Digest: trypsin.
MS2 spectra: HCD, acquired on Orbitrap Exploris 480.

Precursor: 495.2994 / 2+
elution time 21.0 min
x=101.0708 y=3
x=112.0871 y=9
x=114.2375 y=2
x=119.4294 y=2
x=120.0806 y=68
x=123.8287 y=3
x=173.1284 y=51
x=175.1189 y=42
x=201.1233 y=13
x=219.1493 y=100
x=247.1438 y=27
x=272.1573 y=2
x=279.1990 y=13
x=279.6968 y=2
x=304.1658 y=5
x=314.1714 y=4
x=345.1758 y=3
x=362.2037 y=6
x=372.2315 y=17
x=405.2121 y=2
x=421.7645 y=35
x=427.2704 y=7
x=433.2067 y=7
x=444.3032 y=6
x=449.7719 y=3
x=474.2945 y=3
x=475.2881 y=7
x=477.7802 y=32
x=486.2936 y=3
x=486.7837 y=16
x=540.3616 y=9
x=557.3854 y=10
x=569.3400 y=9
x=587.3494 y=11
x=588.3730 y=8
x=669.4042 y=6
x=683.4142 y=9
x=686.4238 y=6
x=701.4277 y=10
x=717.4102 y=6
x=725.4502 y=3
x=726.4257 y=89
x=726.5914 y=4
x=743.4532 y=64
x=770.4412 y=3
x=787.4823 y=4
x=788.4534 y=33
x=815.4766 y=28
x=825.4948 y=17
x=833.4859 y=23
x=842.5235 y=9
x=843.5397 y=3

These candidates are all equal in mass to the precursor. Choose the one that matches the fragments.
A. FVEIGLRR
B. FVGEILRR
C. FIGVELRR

Option B.

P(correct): 99%
Fragment assignments:
175.1189  y1
444.3032  y3
557.3854  y4
279.1990  y4++
686.4238  y5
743.4532  y6
372.2315  y6++
842.5235  y7
421.7645  y7++
247.1438  b2
304.1658  b3
433.2067  b4
815.4766  b7
540.3616  y4-NH3
669.4042  y5-NH3
725.4502  y6-H2O
726.4257  y6-NH3
825.4948  y7-NH3
219.1493  a2
405.2121  a4
787.4823  a7
486.2936  precursor-H2O++
486.7837  precursor-NH3++
112.0871  Imm-R-NH3
120.0806  Imm-F